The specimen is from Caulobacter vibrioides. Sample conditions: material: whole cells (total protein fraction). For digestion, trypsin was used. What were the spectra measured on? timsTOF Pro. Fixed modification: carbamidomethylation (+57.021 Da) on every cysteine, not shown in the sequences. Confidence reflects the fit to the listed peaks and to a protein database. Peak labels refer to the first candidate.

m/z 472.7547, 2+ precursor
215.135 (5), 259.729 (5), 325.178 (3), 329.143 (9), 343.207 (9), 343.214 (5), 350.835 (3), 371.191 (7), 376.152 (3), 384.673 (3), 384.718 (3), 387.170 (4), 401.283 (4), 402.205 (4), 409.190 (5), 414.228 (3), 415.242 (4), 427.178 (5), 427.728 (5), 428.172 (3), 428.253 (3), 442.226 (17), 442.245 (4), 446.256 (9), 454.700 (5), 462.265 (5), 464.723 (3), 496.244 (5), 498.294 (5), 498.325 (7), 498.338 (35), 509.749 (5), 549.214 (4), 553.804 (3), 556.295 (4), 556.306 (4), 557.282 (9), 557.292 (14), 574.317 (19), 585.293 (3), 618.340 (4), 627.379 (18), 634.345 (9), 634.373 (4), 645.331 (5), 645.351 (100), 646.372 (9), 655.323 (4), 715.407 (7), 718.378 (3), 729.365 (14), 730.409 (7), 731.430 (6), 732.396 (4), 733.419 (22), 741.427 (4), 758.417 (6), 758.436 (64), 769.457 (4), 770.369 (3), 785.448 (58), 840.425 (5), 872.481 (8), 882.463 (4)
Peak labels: 446.256 [y4], 574.317 [y5], 645.351 [y6], 758.436 [y7], 371.191 [b4], 428.253 [y4-H2O], 556.306 [y5-H2O], 557.292 [y5-NH3], 329.143 [int AQE], 442.226 [int EIAQ]
Possible peptides: {"GEIAQELGK": "99%"}
Molecular formula: C40H69N11O15; Calculated monoisotopic mass: 943.4975 Da; Error: -2.8 ppm; Cleavages seen: 4 of 8; Observed mass: 943.495 Da; Termini: one end was not made by the enzyme